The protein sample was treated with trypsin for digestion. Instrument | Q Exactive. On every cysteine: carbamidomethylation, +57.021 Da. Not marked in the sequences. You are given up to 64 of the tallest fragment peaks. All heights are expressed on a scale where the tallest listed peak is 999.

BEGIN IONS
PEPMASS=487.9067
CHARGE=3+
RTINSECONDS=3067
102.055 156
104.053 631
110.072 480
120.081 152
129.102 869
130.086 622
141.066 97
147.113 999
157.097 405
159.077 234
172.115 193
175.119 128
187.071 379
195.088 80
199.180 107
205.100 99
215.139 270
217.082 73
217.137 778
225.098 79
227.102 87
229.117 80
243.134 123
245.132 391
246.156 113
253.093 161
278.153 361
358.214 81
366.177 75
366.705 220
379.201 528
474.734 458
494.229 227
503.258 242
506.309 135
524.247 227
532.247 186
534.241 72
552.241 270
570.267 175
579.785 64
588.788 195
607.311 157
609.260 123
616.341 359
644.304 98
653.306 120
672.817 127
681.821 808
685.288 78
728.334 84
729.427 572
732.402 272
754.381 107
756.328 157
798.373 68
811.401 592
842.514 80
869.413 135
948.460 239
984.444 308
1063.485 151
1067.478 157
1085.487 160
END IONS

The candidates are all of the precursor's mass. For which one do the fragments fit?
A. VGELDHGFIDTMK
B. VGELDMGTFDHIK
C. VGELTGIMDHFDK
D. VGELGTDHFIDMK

A
Totals of matched b and y ions: 15 for A, 9 for B, 7 for C and 8 for D.

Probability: 99%
Assignments: 102.055 (imm. E), 104.053 (imm. M), 110.072 (imm. H), 120.081 (imm. F), 129.102 (a2), 130.086 (y1-NH3), 147.113 (y1), 157.097 (b2), 159.077 (int GE-CO), 187.071 (int GE), 195.088 (int HG), 215.139 (int EL-CO), 217.082 (int DT), 225.098 (int DH-CO), 229.117 (int LD), 243.134 (int EL), 253.093 (int DH), 278.153 (y2), 366.177 (int LDH), 379.201 (y3), 474.734 (y8 2+), 494.229 (y4), 532.247 (y9 2+), 579.785 (y10-H2O 2+), 588.788 (y10 2+), 607.311 (y5), 644.304 (y11-H2O 2+), 653.306 (y11 2+), 672.817 (y12-H2O 2+), 681.821 (y12 2+), 754.381 (y6), 811.401 (y7), 948.460 (y8), 1063.485 (y9)